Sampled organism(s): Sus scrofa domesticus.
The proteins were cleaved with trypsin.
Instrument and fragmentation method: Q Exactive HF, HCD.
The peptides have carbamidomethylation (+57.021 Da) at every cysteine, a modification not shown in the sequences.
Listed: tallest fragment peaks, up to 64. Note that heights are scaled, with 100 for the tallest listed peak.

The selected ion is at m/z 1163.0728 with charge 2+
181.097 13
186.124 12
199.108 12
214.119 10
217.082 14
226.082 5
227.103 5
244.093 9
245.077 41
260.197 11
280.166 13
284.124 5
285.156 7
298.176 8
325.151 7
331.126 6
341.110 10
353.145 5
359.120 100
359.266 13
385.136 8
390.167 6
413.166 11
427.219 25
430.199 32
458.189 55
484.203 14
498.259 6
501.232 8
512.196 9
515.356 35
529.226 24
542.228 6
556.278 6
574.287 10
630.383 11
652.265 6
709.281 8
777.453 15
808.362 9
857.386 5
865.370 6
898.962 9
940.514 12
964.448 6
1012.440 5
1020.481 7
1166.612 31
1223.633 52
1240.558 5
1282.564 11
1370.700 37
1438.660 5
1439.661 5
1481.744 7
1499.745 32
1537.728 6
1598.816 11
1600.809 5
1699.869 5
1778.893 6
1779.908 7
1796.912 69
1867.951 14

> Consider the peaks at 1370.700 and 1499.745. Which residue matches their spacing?
Difference 129.045, in line with glutamate (E) (residue mass 129.043).

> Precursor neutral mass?
Result 2324.131 Da; calc: (m/z − 1.00728) × 2.

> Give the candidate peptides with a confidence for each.
DENVAPTVEFGPEYFDGVVIK 99%

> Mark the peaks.
m/z 260.197: y2
m/z 359.266: y3
m/z 515.356: y5
m/z 630.383: y6
m/z 777.453: y7
m/z 940.514: y8
m/z 1166.612: y10
m/z 1223.633: y11
m/z 1370.700: y12
m/z 1499.745: y13
m/z 1598.816: y14
m/z 1699.869: y15
m/z 1796.912: y16
m/z 898.962: y16(2+)
m/z 1867.951: y17
m/z 245.077: b2
m/z 359.120: b3
m/z 458.189: b4
m/z 529.226: b5
m/z 1481.744: y13-H2O
m/z 1778.893: y16-H2O
m/z 341.110: b3-H2O
m/z 512.196: b5-NH3
m/z 217.082: a2
m/z 331.126: a3
m/z 501.232: a5
m/z 181.097: PT-H2O internal
m/z 186.124: NV-CO internal
m/z 199.108: PT internal
m/z 214.119: NV internal
m/z 226.082: EN-H2O internal
m/z 227.103: PE internal
m/z 244.093: EN internal
m/z 280.166: PTV-H2O internal
m/z 284.124: GPE internal
m/z 285.156: NVA internal
m/z 298.176: PTV internal
m/z 390.167: PEY internal
m/z 427.219: PTVE internal
m/z 574.287: PTVEF internal
m/z 652.265: PEYFD internal
m/z 709.281: PEYFDG internal
m/z 1779.908: y16-H2O 13C

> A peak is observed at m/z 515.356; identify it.
The ion at m/z 515.356 is y5, corresponding to the last 5 residues (GVVIK), charge 1+.

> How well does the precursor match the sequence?
m/z (calc) = 1163.0679; error = +4.2 ppm.